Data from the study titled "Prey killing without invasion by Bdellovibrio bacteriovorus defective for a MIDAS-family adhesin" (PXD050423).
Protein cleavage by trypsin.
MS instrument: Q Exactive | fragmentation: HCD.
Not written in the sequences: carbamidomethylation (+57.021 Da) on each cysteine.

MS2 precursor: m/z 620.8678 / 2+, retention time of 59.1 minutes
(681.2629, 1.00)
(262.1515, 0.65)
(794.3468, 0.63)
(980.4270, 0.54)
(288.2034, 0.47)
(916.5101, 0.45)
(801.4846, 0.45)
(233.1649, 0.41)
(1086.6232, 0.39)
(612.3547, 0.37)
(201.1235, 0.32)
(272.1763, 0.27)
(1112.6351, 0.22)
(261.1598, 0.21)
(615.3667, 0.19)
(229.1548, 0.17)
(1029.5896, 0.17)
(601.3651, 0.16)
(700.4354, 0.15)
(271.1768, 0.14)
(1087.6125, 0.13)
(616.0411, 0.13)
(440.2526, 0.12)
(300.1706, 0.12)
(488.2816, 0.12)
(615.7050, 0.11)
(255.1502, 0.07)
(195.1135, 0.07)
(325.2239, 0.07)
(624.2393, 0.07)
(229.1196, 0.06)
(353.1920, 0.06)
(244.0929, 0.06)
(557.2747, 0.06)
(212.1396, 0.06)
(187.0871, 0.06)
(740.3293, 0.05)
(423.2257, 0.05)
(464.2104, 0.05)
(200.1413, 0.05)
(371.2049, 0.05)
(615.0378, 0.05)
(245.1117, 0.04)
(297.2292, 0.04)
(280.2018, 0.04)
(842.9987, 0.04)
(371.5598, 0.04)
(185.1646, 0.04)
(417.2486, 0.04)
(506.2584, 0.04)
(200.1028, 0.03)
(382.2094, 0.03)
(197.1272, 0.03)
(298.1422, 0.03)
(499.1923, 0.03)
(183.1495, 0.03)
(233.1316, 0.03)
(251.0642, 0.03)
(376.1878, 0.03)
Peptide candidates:
  (+26.02)-KGIDTVLAELR, 0.85
  another sequence or form, 0.15
PTMs: an acetaldehyde adduct on the N-terminus | Bond coverage: 9 of 10 | Residues whose order the peaks leave open: L10-R11
Matched peaks: y2 at 288.2034, y3 at 417.2486, y4 at 488.2816, y5 at 601.3651, y6 at 700.4354, y7 at 801.4846, y8 at 916.5101, y9 at 1029.5896, y10 at 1086.6232, b2 at 212.1396, b3 at 325.2239, b4 at 440.2526, y2-NH3 at 271.1768, b2-NH3 at 195.1135, b4-NH3 at 423.2257, b5-H2O²⁺ at 262.1515, a3 at 297.2292, p-NH3²⁺ at 612.3547, internal TV at 201.1235, internal ID at 229.1196